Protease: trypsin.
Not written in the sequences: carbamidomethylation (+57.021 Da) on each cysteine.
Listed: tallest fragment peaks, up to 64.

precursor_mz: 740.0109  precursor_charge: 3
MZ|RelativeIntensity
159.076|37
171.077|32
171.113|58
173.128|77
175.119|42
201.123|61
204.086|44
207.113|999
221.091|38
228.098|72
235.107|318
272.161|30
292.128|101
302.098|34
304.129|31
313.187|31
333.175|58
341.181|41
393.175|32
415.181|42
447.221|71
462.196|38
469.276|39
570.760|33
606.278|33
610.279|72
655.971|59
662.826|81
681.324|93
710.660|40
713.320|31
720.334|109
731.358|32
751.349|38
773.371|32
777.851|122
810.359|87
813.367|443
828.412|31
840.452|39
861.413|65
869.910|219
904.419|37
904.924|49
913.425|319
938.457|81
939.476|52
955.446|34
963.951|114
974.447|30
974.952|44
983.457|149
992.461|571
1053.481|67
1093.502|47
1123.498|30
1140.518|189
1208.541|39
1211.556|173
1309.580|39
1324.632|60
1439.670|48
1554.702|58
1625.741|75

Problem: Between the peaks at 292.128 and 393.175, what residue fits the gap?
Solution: The separation is 101.047, consistent with threonine (T) at residue mass 101.048.

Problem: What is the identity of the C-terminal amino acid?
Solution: K, that is, lysine.

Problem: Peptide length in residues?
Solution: 21 residues in total.

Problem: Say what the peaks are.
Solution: {"333.18": "y3", "447.22": "y4", "610.28": "y5", "681.32": "y6", "810.36": "y7", "938.46": "y8", "1053.48": "y9", "1140.52": "y10", "570.76": "y10^2+", "1211.56": "y11", "606.28": "y11^2+", "1324.63": "y12", "662.83": "y12^2+", "1439.67": "y13", "720.33": "y13^2+", "1554.70": "y14", "777.85": "y14^2+", "1625.74": "y15", "813.37": "y15^2+", "869.91": "y16^2+", "913.43": "y17^2+", "963.95": "y18^2+", "992.46": "y19^2+", "235.11": "b2", "292.13": "b3", "393.18": "b4", "1123.50": "y10-NH3", "904.42": "y17-H2O^2+", "904.92": "y17-NH3^2+", "955.45": "y18-NH3^2+", "983.46": "y19-H2O^2+", "462.20": "b5-H2O", "207.11": "a2", "159.08": "GT internal", "173.13": "SI-CO internal", "201.12": "SI internal", "221.09": "YG internal", "272.16": "SIA internal", "302.10": "ADD internal", "415.18": "IADD internal"}

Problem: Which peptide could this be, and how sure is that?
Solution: AYGTSIADDLASDKEAYNGEK
Certainty: 0.99

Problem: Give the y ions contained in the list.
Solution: y3, y4, y5, y6, y7, y8, y9, y10, y11, y12, y13, y14, y15, y16, y17, y18 and y19.

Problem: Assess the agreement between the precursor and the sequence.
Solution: Compared with the calculated m/z (740.0097), the error amounts to +1.6 ppm.